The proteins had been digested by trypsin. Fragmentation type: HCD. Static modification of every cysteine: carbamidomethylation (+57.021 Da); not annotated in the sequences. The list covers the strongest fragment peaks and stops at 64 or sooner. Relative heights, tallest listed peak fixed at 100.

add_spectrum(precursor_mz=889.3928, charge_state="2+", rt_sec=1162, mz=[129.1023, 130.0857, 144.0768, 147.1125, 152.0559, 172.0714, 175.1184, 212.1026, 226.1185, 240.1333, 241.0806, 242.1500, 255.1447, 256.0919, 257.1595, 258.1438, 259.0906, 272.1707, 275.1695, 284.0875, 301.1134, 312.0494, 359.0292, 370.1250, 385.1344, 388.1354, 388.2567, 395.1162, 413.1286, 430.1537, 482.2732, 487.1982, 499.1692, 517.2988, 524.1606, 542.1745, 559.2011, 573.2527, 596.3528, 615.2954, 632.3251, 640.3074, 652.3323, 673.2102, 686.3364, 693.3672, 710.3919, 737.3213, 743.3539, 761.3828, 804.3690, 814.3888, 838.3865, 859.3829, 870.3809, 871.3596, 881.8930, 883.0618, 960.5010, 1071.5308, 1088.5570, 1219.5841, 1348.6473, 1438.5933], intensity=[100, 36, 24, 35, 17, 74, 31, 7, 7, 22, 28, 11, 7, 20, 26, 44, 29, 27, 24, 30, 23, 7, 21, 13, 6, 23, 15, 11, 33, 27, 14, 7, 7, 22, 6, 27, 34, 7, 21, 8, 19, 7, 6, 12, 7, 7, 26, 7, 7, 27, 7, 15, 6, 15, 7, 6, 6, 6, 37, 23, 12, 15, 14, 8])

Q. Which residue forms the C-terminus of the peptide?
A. Lysine (K)

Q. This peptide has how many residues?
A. The peptide is 14 residues long.

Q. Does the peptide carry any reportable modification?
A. Yes. Reportable: carbamylation on the N-terminus.

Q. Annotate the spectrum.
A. 147.1125 [y1 +K], 275.1695 [y2 +Q], 388.2567 [y3 +L], 517.2988 [y4 +E], 632.3251 [y5 +D], 960.5010 [y8 +AKE], 1088.5570 [y9 +Q], 1219.5841 [y10 +M], 1348.6473 [y11 +E], 172.0714 [b1 +(carb)-Q], 301.1134 [b2 +E], 430.1537 [b3 +E], 559.2011 [b4 +E], 129.1023 [y1-H2O], 130.0857 [y1-NH3], 257.1595 [y2-H2O], 258.1438 [y2-NH3], 615.2954 [y5-NH3], 743.3539 [y6-H2O], 1071.5308 [y9-NH3], 284.0875 [b2-NH3], 413.1286 [b3-NH3], 542.1745 [b4-NH3], 673.2102 [b5-NH3], 144.0768 [a1], 241.0806 [EE-H2O internal], 242.1500 [LQ internal], 259.0906 [EE internal], 370.1250 [EEE-H2O internal], 388.1354 [EEE internal]

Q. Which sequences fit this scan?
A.
1) (carb)-QEEEMQAKEDELQK 90%

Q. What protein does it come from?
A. Myosin-11 (MYH11, P35749), residues 850 to 863.

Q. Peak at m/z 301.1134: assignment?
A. The m/z 301.1134 peak is b2, meaning the first 2 residues (QE), charge 1+.